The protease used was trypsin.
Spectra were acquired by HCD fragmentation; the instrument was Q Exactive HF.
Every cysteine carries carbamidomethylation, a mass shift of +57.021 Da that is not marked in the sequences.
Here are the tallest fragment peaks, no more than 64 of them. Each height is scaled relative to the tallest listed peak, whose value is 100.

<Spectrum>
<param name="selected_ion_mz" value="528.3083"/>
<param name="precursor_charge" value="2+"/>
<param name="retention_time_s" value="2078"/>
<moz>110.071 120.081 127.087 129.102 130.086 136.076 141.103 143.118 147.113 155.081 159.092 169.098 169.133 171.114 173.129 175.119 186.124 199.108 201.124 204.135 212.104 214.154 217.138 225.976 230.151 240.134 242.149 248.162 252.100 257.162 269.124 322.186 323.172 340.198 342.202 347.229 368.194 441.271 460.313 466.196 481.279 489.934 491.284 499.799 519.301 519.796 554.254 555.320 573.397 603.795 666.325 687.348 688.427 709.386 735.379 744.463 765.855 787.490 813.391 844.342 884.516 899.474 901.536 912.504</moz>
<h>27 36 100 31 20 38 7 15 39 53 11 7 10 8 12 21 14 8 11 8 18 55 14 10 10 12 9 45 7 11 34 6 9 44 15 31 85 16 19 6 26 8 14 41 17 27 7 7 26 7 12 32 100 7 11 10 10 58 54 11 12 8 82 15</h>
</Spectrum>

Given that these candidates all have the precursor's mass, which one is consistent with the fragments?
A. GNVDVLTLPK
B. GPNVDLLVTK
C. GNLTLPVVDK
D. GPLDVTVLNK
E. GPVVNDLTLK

Answer: B (GPNVDLLVTK).

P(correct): 99%
What each peak is:
147.113	y1 +K
248.162	y2 +T
347.229	y3 +V
460.313	y4 +L
573.397	y5 +L
688.427	y6 +D
787.490	y7 +V
901.536	y8 +N
499.799	y9 2+ +P
155.081	b2 +GP
269.124	b3 +N
368.194	b4 +V
709.386	b7 +DLL
129.102	y1-H2O
130.086	y1-NH3
230.151	y2-H2O
884.516	y8-NH3
491.284	y9-NH3 2+
252.100	b3-NH3
466.196	b5-NH3
127.087	a2
340.198	a4
519.301	precursor-H2O 2+
519.796	precursor-NH3 2+
173.129	int(VT-CO)
201.124	int(VT)
212.104	int(PN)
342.202	int(DLL)
441.271	int(VDLL)